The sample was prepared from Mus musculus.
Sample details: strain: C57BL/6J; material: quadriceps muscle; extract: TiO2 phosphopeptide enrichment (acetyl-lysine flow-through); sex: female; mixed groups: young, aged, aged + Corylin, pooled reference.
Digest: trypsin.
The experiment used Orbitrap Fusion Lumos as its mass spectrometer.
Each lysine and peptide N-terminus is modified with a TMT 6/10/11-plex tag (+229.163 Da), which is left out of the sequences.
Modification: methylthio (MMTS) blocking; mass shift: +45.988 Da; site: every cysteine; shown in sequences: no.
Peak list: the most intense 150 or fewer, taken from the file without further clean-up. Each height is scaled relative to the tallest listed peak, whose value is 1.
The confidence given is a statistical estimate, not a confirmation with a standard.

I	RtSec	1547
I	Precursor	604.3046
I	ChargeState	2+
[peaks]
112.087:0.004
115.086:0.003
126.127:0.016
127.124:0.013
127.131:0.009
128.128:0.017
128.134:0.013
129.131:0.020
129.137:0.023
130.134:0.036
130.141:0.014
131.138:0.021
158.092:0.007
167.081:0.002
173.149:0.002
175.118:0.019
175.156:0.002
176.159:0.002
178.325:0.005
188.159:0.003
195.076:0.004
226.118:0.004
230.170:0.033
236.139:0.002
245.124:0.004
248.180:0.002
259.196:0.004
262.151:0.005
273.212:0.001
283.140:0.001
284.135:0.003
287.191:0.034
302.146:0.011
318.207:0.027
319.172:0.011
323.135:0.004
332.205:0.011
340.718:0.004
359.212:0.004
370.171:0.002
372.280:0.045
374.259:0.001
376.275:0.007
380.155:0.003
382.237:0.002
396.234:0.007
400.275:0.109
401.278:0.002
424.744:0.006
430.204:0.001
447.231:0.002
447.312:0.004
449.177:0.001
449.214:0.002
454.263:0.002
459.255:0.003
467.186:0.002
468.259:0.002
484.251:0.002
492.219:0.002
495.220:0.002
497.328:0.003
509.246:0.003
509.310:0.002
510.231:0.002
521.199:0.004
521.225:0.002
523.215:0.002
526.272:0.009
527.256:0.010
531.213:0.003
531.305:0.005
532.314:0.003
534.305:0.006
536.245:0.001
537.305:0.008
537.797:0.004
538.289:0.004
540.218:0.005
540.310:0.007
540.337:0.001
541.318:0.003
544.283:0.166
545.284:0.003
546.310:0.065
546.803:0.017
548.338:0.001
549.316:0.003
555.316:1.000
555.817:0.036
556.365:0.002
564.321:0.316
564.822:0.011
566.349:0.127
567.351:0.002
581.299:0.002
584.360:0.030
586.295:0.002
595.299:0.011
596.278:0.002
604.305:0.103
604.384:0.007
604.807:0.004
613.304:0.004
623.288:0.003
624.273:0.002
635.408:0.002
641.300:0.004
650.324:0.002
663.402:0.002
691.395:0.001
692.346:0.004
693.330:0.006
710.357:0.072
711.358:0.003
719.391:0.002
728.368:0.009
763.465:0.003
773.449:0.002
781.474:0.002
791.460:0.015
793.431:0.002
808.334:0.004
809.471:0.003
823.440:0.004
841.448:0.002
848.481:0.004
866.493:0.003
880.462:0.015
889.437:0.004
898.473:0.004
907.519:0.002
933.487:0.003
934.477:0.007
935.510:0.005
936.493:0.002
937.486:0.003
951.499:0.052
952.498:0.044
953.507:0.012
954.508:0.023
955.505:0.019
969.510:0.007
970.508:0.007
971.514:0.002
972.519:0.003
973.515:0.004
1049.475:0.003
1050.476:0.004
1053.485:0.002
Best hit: GLPS(ph)PQGSR (0.99)
Chemical formula: C45[13C]4H84N14[15N]O18P
Organism: Mus musculus
Neutral mass: 1206.595 Da
Order not fixed by the main ion series: none
Assigned peaks:
mz,ion
112.087,imm. R-17
126.127,tag reporter
127.124,tag reporter
127.131,tag reporter
128.128,tag reporter
128.134,tag reporter
129.131,tag reporter
129.137,tag reporter
130.134,tag reporter
130.141,tag reporter
131.138,tag reporter
158.092,y(1)-17
175.118,y(1)
226.118,int PQ
230.170,tag ion
245.124,y(2)-17
259.196,a(1)
262.151,y(2)
283.140,int PQG
287.191,b(1)
302.146,y(3)-17
319.172,y(3)
370.171,int PQGS
372.280,a(2)
400.275,b(2)
401.278,b(2) isotope
430.204,y(4)-17
447.231,y(4)
497.328,b(3)
526.272,y(5)-18
527.256,y(5)-17
544.283,y(5)
545.284,y(5) isotope
555.316,precursor-98^2
555.817,precursor-98^2 isotope
566.349,b(4)-98
567.351,b(4)-98 isotope
595.299,precursor-18^2
604.305,precursor^2
604.807,precursor^2 isotope
613.304,y(6)-98
663.402,b(5)-98
710.357,y(7)-98
711.358,y(7)-98 isotope
791.460,b(6)-98
808.334,y(7)
823.440,y(8)-98
848.481,b(7)-98
889.437,b(6)
935.510,b(8)-98